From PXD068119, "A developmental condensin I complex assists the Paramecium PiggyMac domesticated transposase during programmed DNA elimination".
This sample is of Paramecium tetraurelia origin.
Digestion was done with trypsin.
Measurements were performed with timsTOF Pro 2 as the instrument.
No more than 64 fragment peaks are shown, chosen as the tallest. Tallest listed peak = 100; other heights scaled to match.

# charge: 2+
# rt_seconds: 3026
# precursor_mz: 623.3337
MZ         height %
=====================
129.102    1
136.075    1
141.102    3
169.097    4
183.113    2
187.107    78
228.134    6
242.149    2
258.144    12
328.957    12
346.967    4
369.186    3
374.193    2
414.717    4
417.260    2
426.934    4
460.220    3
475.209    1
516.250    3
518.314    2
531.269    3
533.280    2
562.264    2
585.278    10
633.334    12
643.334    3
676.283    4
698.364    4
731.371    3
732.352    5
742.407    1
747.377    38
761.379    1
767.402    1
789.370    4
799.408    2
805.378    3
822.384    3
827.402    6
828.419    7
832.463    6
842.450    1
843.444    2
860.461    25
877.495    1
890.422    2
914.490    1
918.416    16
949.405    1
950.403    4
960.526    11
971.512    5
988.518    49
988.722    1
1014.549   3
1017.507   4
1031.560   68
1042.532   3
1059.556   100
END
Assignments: 1059.556 b_9+, 187.107 y_2+, 1031.560 a_9+, 988.518 b_8+, 747.377 b_6+, 860.461 b_7+, 633.334 b_5+, 258.144 y_3+, 960.526 a_8+, 832.463 a_7+, 228.134 NL internal, 169.097 y_2-H2O+, 1042.532 b_9-NH3+, 417.260 b_3+, 374.193 b_6++, 242.149 LQ internal, 842.450 b_7-H2O+
Peptide matches:
1) RLFTDNLQAPA (confidence 99%)
Modifications: none | Calculated monoisotopic mass: 1244.6513 Da | Residues whose order the peaks leave open: R1-F3, T4-D5, P10-A11